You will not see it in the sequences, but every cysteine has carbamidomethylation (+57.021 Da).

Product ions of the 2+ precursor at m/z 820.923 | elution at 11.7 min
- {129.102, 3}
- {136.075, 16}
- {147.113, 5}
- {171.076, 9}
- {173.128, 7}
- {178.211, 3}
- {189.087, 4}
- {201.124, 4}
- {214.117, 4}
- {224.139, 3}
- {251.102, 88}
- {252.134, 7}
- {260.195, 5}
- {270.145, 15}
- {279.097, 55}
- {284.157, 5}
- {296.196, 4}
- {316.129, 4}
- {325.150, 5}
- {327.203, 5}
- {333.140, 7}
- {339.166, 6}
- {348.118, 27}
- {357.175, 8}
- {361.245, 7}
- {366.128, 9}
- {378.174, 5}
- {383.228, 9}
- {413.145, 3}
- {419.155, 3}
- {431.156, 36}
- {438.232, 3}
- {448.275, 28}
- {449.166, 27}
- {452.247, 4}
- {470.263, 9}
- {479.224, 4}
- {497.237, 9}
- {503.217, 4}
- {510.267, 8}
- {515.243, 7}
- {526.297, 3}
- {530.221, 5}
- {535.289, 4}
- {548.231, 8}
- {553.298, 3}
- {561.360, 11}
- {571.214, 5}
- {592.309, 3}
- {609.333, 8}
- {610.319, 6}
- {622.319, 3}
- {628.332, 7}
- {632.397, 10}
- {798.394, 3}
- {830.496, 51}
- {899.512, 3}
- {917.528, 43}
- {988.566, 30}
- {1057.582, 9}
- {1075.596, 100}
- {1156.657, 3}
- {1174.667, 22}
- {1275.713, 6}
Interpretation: DYSTVSASPTALSTLK
Confidence: 99%
Monoisotopic mass: 1639.8305 Da
Intensity explained: 78%
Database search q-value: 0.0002
Peak labels:
- {129.102, 3} <y1-H2O>
- {136.075, 16} <Imm-Y>
- {147.113, 5} <y1>
- {171.076, 9} <int ST-H2O>
- {173.128, 7} <int TV-CO>
- {178.211, 3} <unknown>
- {189.087, 4} <int ST>
- {201.124, 4} <int TV>
- {214.117, 4} <unknown>
- {224.139, 3} <unknown>
- {251.102, 88} <a2>
- {252.134, 7} <int PTA-H2O>
- {260.195, 5} <y2>
- {270.145, 15} <int PTA>
- {279.097, 55} <b2>
- {284.157, 5} <unknown>
- {296.196, 4} <unknown>
- {316.129, 4} <unknown>
- {325.150, 5} <unknown>
- {327.203, 5} <unknown>
- {333.140, 7} <unknown>
- {339.166, 6} <unknown>
- {348.118, 27} <b3-H2O>
- {357.175, 8} <int ASPT>
- {361.245, 7} <y3>
- {366.128, 9} <b3>
- {378.174, 5} <unknown>
- {383.228, 9} <int PTAL>
- {413.145, 3} <unknown>
- {419.155, 3} <unknown>
- {431.156, 36} <unknown>
- {438.232, 3} <unknown>
- {448.275, 28} <y4>
- {449.166, 27} <b4-H2O>
- {452.247, 4} <unknown>
- {470.263, 9} <int PTALS>
- {479.224, 4} <unknown>
- {497.237, 9} <unknown>
- {503.217, 4} <unknown>
- {510.267, 8} <unknown>
- {515.243, 7} <unknown>
- {526.297, 3} <unknown>
- {530.221, 5} <unknown>
- {535.289, 4} <unknown>
- {548.231, 8} <b5-H2O>
- {553.298, 3} <unknown>
- {561.360, 11} <y5>
- {571.214, 5} <unknown>
- {592.309, 3} <unknown>
- {609.333, 8} <unknown>
- {610.319, 6} <unknown>
- {622.319, 3} <unknown>
- {628.332, 7} <unknown>
- {632.397, 10} <y6>
- {798.394, 3} <unknown>
- {830.496, 51} <y8>
- {899.512, 3} <y9-H2O>
- {917.528, 43} <y9>
- {988.566, 30} <y10>
- {1057.582, 9} <y11-H2O>
- {1075.596, 100} <y11>
- {1156.657, 3} <y12-H2O>
- {1174.667, 22} <y12>
- {1275.713, 6} <y13>

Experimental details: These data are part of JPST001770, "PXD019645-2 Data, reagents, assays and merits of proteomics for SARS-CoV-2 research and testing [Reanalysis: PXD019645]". For digestion, trypsin was used. Instrument = Orbitrap Fusion Lumos.